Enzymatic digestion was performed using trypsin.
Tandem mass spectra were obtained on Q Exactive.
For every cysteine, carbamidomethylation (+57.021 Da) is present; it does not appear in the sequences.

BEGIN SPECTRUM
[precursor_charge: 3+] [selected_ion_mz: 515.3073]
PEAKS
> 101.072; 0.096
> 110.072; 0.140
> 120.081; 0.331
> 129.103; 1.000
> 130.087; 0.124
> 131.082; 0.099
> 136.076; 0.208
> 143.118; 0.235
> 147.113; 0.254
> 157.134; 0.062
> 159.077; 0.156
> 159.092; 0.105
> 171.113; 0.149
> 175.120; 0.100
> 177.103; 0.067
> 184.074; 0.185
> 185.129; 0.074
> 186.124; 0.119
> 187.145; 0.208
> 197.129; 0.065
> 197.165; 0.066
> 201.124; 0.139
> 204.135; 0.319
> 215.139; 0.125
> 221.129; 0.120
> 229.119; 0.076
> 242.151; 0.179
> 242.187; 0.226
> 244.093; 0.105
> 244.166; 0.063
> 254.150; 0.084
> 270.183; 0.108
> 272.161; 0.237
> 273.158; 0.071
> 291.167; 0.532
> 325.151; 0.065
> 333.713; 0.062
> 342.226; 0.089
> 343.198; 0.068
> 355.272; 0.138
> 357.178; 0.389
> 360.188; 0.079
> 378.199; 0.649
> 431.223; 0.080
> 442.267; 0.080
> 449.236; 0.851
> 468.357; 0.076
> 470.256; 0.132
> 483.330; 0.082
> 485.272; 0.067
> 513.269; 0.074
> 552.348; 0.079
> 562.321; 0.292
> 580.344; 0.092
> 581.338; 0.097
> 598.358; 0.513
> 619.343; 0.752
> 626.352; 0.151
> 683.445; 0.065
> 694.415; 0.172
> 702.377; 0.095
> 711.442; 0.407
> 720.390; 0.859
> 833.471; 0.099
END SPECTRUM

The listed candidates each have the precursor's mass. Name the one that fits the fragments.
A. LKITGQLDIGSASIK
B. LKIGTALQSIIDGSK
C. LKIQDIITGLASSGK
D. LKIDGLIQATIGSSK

Answer: C
b and y ions matched to peaks: 4 for A, 4 for B, 14 for C and 4 for D.

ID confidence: 99%
Annotated peaks: 101.072 -> imm Q; 129.103 -> y1-H2O; 130.087 -> y1-NH3; 131.082 -> internal-TG-CO; 143.118 -> internal-GL-CO; 147.113 -> y1; 157.134 -> internal-LA-CO; 159.077 -> internal-TG; 171.113 -> internal-GL; 185.129 -> internal-LA; 186.124 -> y2-H2O; 187.145 -> internal-IT-CO; 197.129 -> internal-IT-H2O; 201.124 -> internal-DI-CO; 204.135 -> y2; 215.139 -> internal-IT; 229.119 -> internal-DI; 242.151 -> internal-IQ; 242.187 -> b2; 244.093 -> internal-QD; 254.150 -> internal-ITG-H2O; 272.161 -> internal-ITG; 273.158 -> y3-H2O; 291.167 -> y3; 343.198 -> internal-TGLA; 355.272 -> b3; 357.178 -> internal-IQD; 360.188 -> y4-H2O; 378.199 -> y4; 431.223 -> y5-H2O; 449.236 -> y5; 483.330 -> b4; 485.272 -> internal-KIQD; 562.321 -> y6; 580.344 -> b5-H2O; 598.358 -> b5; 619.343 -> y7; 683.445 -> a6; 694.415 -> b6-NH3; 702.377 -> y8-H2O; 711.442 -> b6; 720.390 -> y8; 833.471 -> y9